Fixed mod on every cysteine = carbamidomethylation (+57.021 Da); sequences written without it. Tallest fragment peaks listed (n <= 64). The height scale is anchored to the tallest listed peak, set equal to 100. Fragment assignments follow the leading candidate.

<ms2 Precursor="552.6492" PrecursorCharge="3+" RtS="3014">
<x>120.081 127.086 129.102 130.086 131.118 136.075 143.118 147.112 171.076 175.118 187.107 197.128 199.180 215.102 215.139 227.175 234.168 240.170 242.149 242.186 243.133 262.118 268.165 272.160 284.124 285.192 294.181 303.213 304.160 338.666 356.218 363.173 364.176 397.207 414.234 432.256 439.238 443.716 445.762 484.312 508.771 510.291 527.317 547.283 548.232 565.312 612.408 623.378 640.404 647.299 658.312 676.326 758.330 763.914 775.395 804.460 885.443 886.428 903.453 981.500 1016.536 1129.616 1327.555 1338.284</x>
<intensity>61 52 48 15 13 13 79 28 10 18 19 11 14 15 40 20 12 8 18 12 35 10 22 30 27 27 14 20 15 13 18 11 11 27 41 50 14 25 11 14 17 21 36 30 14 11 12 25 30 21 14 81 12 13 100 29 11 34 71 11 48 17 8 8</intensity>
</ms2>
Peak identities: y1 (147.112), y2 (303.213), y3 (432.256), y4 (547.283), y5 (676.326), y5^2 (338.666), y6 (775.395), y7 (903.453), y8 (1016.536), y8^2 (508.771), y9 (1129.616), y9^2 (565.312), b2 (285.192), b3 (414.234), b4 (527.317), b5 (640.404), y1-NH3 (130.086), y5-H2O (658.312), y7-H2O (885.443), y7-NH3 (886.428), y7-NH3^2 (443.716), b2-NH3 (268.165), b3-NH3 (397.207), b4-NH3 (510.291), b5-NH3 (623.378), a1 (129.102), a5 (612.408), int IL-CO (199.180), int EI-CO (215.139), int IL (227.175), int LQ (242.149), int EI (243.133), int EIL (356.218), int KEIL (484.312)
Peptide call: (carb)-LKEILLQVEDERK
Assignment confidence: near certain, 99%
Modifications: carbamylation on the N-terminus
Molecular formula: C72H126N20O24
Precursor error: +0.2 ppm
Matched intensity: 64%
Species: Homo sapiens
Residues the ladder does not order: L1-K2

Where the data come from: This sample is of Homo sapiens origin. Conditions of this sample: clinical group: histologically normal; time: adult; material: esophagus; extract: basic reversed-phase peptide fractionation; method: basic reversed-phase fractionation, LTQ Orbitrap Elite; fraction: 19. Protease for the digest: trypsin. Fragmentation: HCD.